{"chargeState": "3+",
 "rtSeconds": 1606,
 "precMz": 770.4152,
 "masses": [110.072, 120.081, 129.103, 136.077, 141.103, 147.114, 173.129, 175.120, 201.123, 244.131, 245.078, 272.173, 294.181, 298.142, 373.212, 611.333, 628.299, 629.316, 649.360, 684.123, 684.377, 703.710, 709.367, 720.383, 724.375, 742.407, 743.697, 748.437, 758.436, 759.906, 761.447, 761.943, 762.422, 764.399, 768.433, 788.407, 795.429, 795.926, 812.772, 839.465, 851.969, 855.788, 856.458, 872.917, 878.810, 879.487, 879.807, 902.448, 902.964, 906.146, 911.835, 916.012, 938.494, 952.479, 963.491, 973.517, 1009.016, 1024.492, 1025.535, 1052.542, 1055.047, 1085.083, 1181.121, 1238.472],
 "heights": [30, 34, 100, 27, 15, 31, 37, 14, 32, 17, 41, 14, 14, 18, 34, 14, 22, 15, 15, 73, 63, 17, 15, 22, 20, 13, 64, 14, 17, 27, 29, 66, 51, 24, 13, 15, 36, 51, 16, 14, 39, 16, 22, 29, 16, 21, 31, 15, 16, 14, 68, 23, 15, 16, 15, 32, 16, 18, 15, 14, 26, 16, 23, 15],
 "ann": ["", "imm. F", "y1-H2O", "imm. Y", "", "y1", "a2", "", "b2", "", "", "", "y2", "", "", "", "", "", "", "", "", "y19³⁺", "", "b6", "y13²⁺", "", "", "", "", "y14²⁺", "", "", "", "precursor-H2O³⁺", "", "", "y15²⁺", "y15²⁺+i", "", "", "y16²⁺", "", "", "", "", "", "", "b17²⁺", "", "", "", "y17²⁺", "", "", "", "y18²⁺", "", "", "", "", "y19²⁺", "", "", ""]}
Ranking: {"SLYDKLAAQGANERGTQVLFK": "99%"}
Molecular formula: C102H165N29O32
Error: +2.7 ppm
Explained intensity: 35%
Bond coverage: 10 of 20
Protein: 2-hydroxy-3-oxopropionate reductase (DEACI_1128, A0A8S0Y2A9)
Protein positions: 269-289
Precursor neutral mass: 2308.224 Da

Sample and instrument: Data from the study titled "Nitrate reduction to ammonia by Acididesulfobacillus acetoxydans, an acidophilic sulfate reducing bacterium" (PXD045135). Taxonomy: Acididesulfobacillus acetoxydans. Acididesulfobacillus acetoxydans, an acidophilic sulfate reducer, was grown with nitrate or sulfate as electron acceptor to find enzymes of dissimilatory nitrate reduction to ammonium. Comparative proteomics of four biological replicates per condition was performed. Digestion: trypsin. Instrument = Orbitrap Exploris 480; fragmentation = HCD.